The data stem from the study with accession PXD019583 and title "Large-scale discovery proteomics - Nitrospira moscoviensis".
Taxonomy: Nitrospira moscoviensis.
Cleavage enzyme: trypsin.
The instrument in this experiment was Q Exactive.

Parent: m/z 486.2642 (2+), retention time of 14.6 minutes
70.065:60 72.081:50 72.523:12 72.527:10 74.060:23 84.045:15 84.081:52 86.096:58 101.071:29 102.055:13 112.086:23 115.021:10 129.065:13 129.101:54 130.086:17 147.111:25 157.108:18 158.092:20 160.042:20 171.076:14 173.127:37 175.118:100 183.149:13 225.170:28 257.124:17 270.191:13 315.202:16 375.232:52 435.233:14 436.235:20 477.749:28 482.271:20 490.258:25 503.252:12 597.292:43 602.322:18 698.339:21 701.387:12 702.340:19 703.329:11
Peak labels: 175.118 [y_1 +R] | 375.232 [y_3 +TV] | 490.258 [y_4 +D] | 702.340 [y_6 +PD] | 270.191 [b_2 +RL] | 482.271 [b_4 +PD] | 597.292 [b_5 +D] | 698.339 [b_6 +T] | 157.108 [y_1-H2O] | 158.092 [y_1-NH3] | 477.749 [prec-NH3^2+] | 70.065 [immonium P] | 72.081 [immonium V] | 74.060 [immonium T] | 86.096 [immonium L/I] | 112.086 [immonium R-NH3]
Peptide candidates:
#1 RLPDDTVR, 98%
Mods: none
Chemical formula: C40H70N14O14
Monoisotopic mass: 970.5196 Da
Mass error: -5.9 ppm
Share of listed intensity explained: 54%
Cleavages seen: 5 of 7
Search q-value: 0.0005
From protein: DNA-directed RNA polymerase subunit beta (rpoB, A0A0K2GAJ6)
Observed mass: 970.514 Da
Order not fixed by the main ion series: R1-L2, P3-D4